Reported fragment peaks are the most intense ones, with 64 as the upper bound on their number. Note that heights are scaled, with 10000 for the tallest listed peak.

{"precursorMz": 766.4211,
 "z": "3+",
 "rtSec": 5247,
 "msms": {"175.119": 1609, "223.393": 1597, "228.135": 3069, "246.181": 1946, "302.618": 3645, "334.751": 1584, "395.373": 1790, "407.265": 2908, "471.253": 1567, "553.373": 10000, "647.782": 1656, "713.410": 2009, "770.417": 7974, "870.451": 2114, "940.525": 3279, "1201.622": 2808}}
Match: VGSGGLVWNLIGGFGIGC[+57.0215]PPLVK
Confidence in the match: 0.90
Competing matches: none close
Elemental formula: C107H169N27O27S; Calculated mass: 2296.2402 Da; Intensity explained: 76%; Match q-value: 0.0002; Protein: Cytochrome b5 heme-binding domain-containing protein (ASPBRDRAFT_126574, A0A1L9UHI3); Residues: 226-248; Protein's organism: Aspergillus brasiliensis
Assignments: y2 246.181; y5 553.373; y6 713.410; y7 770.417; y9 940.525; y12 1201.622; b6 471.253; b9 870.451; internal NL 228.135; internal PPLV 407.265

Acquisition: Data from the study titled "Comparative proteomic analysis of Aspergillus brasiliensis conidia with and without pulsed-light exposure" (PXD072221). Taxon: Aspergillus brasiliensis CBS 101740. Proteins briefly migrated in SDS-PAGE, excised as a single band, cysteines alkylated, trypsin digested; label-free LC-MS/MS on a Q Exactive HF. Conditions of this sample: strain: CBS 101740; material: conidia; treatment: untreated control; dose: 0 J/cm2. Protease for the digest: trypsin. Spectrometer: Q Exactive HF.